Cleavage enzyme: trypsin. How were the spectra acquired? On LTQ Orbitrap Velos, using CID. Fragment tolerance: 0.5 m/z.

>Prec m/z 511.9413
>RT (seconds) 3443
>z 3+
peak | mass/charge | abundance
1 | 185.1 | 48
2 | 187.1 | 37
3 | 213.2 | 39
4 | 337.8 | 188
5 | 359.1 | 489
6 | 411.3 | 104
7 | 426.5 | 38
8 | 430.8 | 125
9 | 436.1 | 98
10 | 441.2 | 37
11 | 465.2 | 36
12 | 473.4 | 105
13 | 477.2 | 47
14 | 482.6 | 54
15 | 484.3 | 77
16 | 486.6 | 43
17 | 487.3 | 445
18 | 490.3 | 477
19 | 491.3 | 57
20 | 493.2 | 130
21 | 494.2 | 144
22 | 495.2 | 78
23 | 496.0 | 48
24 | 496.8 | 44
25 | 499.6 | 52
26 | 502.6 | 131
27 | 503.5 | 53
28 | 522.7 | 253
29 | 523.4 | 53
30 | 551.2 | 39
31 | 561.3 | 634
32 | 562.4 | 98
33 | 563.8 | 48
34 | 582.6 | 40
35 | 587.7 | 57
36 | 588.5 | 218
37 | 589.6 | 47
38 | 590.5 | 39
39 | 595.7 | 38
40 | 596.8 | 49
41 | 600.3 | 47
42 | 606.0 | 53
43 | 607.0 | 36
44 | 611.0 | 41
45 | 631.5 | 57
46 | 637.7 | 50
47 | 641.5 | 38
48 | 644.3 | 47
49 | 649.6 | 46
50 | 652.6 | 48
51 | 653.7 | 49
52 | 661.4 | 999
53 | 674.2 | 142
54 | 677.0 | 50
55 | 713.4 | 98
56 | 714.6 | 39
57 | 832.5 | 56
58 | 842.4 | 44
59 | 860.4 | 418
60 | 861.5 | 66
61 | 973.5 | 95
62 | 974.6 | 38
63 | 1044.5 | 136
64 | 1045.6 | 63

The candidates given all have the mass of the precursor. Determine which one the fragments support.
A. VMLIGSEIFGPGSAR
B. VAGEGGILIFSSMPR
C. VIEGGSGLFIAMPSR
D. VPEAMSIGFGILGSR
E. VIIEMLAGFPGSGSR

Candidate C, VIEGGSGLFIAMPSR. Series b and y, matched ions: 3 for A, 5 for B, 15 for C, 1 for D and 3 for E.

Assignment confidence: 99%
Fragment matches: [(185.1, "a2"), (213.2, "b2"), (337.8, "y6²⁺"), (359.1, "y3"), (411.3, "y7²⁺"), (430.8, "b9²⁺"), (487.3, "b10²⁺"), (490.3, "y4"), (491.3, "y4 13C"), (522.7, "b11²⁺"), (561.3, "y5"), (562.4, "y5 13C"), (588.5, "b12²⁺"), (596.8, "y12²⁺"), (600.3, "b7"), (661.4, "y13²⁺"), (674.2, "y6"), (713.4, "b8"), (714.6, "b8 13C"), (842.4, "b9-H2O"), (860.4, "b9"), (861.5, "b9 13C"), (973.5, "b10"), (974.6, "b10 13C"), (1044.5, "b11"), (1045.6, "b11 13C")]